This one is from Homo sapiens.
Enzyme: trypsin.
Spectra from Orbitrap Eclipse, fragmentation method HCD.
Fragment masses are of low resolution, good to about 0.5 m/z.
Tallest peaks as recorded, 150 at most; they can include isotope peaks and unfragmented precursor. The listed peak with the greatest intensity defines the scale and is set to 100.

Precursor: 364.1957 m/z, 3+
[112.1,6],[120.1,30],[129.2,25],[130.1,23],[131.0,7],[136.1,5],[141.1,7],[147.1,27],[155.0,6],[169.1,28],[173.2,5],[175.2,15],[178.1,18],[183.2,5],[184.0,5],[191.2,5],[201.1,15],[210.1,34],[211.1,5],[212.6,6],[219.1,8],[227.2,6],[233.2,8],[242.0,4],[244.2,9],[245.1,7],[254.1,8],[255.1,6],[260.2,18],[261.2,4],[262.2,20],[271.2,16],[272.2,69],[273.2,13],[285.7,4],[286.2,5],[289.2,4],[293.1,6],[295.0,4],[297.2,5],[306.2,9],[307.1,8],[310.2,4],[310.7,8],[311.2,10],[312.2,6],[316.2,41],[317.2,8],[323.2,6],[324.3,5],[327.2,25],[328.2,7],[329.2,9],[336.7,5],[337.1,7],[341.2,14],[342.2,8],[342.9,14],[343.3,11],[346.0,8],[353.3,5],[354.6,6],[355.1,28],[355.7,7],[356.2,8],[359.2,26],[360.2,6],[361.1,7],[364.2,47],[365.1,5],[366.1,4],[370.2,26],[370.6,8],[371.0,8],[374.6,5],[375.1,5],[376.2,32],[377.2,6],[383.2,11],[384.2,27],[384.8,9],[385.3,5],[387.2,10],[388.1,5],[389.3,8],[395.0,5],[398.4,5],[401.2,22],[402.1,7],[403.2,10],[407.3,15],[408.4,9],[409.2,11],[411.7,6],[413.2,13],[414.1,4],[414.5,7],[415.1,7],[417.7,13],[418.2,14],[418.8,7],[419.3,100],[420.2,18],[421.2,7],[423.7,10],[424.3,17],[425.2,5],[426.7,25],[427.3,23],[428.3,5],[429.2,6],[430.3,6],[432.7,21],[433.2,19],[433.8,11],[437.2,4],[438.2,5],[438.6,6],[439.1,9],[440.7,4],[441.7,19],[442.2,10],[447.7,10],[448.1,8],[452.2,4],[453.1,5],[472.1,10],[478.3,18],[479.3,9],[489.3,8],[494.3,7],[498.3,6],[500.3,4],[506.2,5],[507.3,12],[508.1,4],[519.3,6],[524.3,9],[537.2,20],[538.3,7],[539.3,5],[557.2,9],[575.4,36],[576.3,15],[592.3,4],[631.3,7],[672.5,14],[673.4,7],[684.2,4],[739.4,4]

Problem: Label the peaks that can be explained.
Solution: 147.1 = y1 +K, 260.2 = y2 +I, 407.3 = y3 +F, 478.3 = y4 +A, 575.4 = y5 +P, 672.5 = y6 +P, 272.2 = b2 +RD, 419.3 = b3 +M(ox), 210.1 = b3++, 684.2 = b6 +PPA, 342.9 = b6++, 254.1 = b2-H2O, 244.2 = a2, 129.2 = a1 or y1-H2O, 120.1 = F immonium, 420.2 = b3 isotope, 576.3 = y5 isotope, 673.4 = y6 isotope

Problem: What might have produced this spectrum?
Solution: RDM(ox)PPAFIK
P(correct): 99%